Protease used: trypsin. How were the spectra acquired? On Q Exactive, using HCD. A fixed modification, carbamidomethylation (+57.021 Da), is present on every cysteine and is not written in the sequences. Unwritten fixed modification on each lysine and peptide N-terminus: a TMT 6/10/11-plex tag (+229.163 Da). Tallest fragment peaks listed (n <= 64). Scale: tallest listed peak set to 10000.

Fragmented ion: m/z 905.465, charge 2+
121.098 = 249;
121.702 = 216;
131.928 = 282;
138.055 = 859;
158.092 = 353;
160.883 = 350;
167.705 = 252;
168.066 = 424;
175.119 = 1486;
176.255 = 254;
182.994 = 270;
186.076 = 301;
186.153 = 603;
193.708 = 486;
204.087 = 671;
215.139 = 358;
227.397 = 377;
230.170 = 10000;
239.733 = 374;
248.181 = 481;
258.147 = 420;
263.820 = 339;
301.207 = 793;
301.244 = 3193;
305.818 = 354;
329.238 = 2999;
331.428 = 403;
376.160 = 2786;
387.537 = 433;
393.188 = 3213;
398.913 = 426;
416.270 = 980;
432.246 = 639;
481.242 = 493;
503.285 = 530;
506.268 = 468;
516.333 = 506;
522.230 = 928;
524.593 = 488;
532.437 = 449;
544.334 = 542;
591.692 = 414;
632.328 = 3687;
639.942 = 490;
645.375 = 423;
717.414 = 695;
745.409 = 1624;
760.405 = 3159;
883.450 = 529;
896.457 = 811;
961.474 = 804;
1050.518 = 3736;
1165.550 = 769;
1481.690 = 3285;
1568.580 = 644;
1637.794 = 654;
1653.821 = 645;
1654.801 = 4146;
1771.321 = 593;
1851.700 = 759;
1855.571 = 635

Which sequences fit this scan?
VSQTDNSITLEW[Dioxidation]R
Conf.: high

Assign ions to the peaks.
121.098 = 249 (?);
121.702 = 216 (?);
131.928 = 282 (?);
138.055 = 859 (?);
158.092 = 353 (y1-NH3+);
160.883 = 350 (?);
167.705 = 252 (?);
168.066 = 424 (?);
175.119 = 1486 (y1+);
176.255 = 254 (?);
182.994 = 270 (?);
186.076 = 301 (?);
186.153 = 603 (?);
193.708 = 486 (?);
204.087 = 671 (?);
215.139 = 358 (int(IT));
227.397 = 377 (?);
230.170 = 10000 (whole tag);
239.733 = 374 (?);
248.181 = 481 (?);
258.147 = 420 (?);
263.820 = 339 (?);
301.207 = 793 (?);
301.244 = 3193 (a1+);
305.818 = 354 (?);
329.238 = 2999 (b1+);
331.428 = 403 (?);
376.160 = 2786 (y2-NH3+);
387.537 = 433 (?);
393.188 = 3213 (y2+);
398.913 = 426 (?);
416.270 = 980 (b2+);
432.246 = 639 (?);
481.242 = 493 (?);
503.285 = 530 (?);
506.268 = 468 (?);
516.333 = 506 (a3+);
522.230 = 928 (y3+);
524.593 = 488 (?);
532.437 = 449 (?);
544.334 = 542 (b3+);
591.692 = 414 (?);
632.328 = 3687 (?);
639.942 = 490 (?);
645.375 = 423 (b4+);
717.414 = 695 (?);
745.409 = 1624 (?);
760.405 = 3159 (b5+);
883.450 = 529 (?);
896.457 = 811 (precursor-H2O++);
961.474 = 804 (b7+);
1050.518 = 3736 (y8+);
1165.550 = 769 (y9+);
1481.690 = 3285 (y12+);
1568.580 = 644 (?);
1637.794 = 654 (?);
1653.821 = 645 (?);
1654.801 = 4146 (?);
1771.321 = 593 (?);
1851.700 = 759 (?);
1855.571 = 635 (?)

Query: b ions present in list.
b1, b2, b3, b4, b5 and b7.

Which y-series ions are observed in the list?
y1, y2, y3, y8, y9 and y12.